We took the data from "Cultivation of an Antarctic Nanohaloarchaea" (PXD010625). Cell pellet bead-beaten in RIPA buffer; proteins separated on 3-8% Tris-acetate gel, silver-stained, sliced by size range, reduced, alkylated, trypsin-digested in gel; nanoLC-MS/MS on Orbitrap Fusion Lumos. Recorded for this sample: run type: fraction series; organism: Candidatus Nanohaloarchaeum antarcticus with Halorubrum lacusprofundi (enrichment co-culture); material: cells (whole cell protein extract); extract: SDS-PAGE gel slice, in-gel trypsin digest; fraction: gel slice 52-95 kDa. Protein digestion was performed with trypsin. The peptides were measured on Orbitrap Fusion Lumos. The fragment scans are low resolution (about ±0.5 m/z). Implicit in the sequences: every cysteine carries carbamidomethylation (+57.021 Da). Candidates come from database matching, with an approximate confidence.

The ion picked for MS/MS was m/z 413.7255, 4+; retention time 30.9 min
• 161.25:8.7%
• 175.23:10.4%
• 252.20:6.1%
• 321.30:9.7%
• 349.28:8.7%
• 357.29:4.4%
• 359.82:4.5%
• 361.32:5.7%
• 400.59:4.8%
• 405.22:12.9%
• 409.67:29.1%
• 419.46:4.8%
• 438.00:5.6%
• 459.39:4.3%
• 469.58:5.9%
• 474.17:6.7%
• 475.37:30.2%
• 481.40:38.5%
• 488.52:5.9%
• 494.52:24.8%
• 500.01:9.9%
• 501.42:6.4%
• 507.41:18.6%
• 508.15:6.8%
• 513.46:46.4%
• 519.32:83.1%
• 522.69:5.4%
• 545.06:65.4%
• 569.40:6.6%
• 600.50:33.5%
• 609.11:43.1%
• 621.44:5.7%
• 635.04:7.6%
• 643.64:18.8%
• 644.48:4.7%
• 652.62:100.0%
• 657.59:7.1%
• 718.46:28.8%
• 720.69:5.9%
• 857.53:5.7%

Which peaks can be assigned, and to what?
652.62 y10++
519.32 y13+++
545.06 y8++
609.11 y9++
481.40 y11+++
409.67 prec-H2O++++
718.46 y5
494.52 y7++
643.64 y10-H2O++
507.41 b10-H2O++
175.23 y1
500.01 y12+++
321.30 a4
349.28 b4
474.17 y3
857.53 y6-NH3
621.44 y4
361.32 y2
438.00 y6++
359.82 y5++

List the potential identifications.
PGGHSQTLRPFLWR
Estimated confidence: 99%

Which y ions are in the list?
y1, y2, y3, y4, y5, y6, y7, y8, y9, y10, y11, y12 and y13.

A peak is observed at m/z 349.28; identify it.
Ion: b4. m/z: 349.28. Corresponds to the first 4 residues (PGGH), charge 1+.

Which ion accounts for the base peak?
m/z 652.62 is identified as y10++, representing the last 10 residues (SQTLRPFLWR), charge 2+.

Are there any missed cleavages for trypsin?
Zero missed sites.